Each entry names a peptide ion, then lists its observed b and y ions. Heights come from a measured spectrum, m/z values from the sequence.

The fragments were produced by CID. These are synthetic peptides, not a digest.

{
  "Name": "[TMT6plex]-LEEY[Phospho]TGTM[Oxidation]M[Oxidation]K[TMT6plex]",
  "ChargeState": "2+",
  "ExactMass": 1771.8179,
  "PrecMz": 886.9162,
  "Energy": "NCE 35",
  "mzs": [343.254, 376.276, 472.297, 523.311, 601.339, 670.347, 771.394, 828.416, 844.369, 929.463, 945.417, 1002.438, 1103.486, 1172.493, 1250.521, 1301.536, 1397.557, 1430.578],
  "intensities": [33, 28, 59, 16, 45, 9, 9, 100, 31, 17, 23, 18, 9, 19, 20, 16, 12, 4],
  "label": ["b1", "y1", "b2", "y2", "b3", "y3", "y4", "y5", "b4", "y6", "b5", "b6", "b7", "y7", "b8", "y8", "b9", "y9"]
}

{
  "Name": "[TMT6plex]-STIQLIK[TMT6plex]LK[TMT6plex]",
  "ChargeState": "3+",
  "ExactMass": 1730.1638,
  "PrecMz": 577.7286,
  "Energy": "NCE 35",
  "mzs": [188.642, 317.202, 376.276, 418.250, 423.812, 480.355, 489.360, 531.334, 536.897, 600.926, 621.913, 657.468, 659.393, 678.455, 707.992, 772.477, 846.618, 885.561, 959.702, 1072.786, 1200.844, 1355.903, 1414.976],
  "intensities": [6, 19, 80, 27, 59, 76, 87, 39, 43, 48, 100, 33, 58, 52, 68, 61, 47, 28, 17, 8, 7, 1, 1],
  "label": ["y1^2+", "b1", "y1", "b2", "y3^2+", "y4^2+", "y2", "b3", "y5^2+", "y6^2+", "b7^2+", "y7^2+", "b4", "b8^2+", "y8^2+", "b5", "y3", "b6", "y4", "y5", "y6", "b8", "y8"]
}

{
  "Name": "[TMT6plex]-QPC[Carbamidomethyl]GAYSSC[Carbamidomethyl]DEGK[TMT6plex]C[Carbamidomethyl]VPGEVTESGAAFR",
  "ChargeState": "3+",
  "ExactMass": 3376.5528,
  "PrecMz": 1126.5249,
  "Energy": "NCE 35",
  "mzs": [358.229, 521.283, 608.315, 615.312, 737.358, 743.371, 838.405, 906.434, 918.977, 937.474, 947.488, 949.943, 993.466, 1012.009, 1029.958, 1066.516, 1069.523, 1079.492, 1080.498, 1193.054, 1220.591, 1236.570, 1240.529, 1270.585, 1318.102, 1319.659, 1321.109, 1353.620, 1355.556, 1382.131, 1385.630, 1429.146, 1457.656, 1462.146, 1479.690, 1484.598, 1493.175, 1510.673, 1528.694, 1541.620, 1602.228, 1893.969],
  "intensities": [10, 2, 9, 1, 1, 3, 5, 4, 2, 8, 18, 8, 3, 25, 9, 3, 4, 38, 12, 6, 48, 7, 1, 5, 5, 5, 2, 1, 21, 3, 7, 3, 3, 3, 5, 8, 3, 100, 5, 2, 6, 2],
  "label": ["b1", "y5", "y6", "b3", "y7", "b5", "y8", "b6", "y15^2+", "y9", "y16^2+", "b13^2+", "b7", "y17^2+", "b14^2+", "y10", "y18^2+", "b15^2+", "b8", "y20^2+", "y12", "y21^2+", "b9", "b19^2+", "y22^2+", "y13", "b20^2+", "y23^2+", "b10", "y24^2+", "b21^2+", "b22^2+", "b23^2+", "y25^2+", "y14", "b11", "b24^2+", "y26^2+", "b25^2+", "b12", "b26^2+", "y16"]
}